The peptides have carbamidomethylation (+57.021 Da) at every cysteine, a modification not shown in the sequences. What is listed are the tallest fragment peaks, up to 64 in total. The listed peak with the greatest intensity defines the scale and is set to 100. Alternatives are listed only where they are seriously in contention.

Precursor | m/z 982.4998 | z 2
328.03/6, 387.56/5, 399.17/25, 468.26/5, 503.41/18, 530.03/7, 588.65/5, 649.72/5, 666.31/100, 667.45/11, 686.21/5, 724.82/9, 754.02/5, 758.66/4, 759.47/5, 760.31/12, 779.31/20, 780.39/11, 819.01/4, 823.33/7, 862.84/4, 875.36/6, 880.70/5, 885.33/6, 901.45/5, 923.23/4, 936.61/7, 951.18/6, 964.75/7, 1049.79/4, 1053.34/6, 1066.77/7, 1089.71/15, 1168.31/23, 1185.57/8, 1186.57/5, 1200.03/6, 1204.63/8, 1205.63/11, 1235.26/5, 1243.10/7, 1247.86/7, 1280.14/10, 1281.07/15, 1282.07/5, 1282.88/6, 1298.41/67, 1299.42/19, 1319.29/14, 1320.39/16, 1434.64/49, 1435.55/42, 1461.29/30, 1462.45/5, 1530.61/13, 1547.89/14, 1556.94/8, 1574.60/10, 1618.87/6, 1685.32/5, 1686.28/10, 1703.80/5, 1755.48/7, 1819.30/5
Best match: MLTAIDDDNPVIYLENK
Confidence: good, 90%
Could also be: n/a
PTMs: none | Formula: C86H138N20O30S | Monoisotopic mass: 1962.9608 Da | Matched intensity: 62% | Bonds covered: 10 of 16 | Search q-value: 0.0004 | Cleavage: one end was not made by the enzyme | Residues the ladder does not order: M1-T3, N9-V11, N16-K17
Fragment matches:
mz,ion
503.41,y4
666.31,y5
779.31,y6
1089.71,y9
1204.63,y10
1434.64,y12
1547.89,y13
1618.87,y14
760.31,b7
875.36,b8
1185.57,b11
1298.41,b12
1574.60,b14
1703.80,b15
1530.61,y13-NH3
328.03,b3-H2O
399.17,b4-H2O
1168.31,b11-NH3
667.45,y5 M+1
780.39,y6 M+1
1299.42,b12 M+1
1435.55,y12 M+1

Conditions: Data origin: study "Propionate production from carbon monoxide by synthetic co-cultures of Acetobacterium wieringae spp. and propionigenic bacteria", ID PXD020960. Species listed for the study: Acetobacterium wieringae and Anaerotignum neopropionicum DSM 3847. The proteins had been digested by trypsin. Run on LTQ Orbitrap, fragmented with CID. Fragment masses are of low resolution, good to about 0.5 m/z.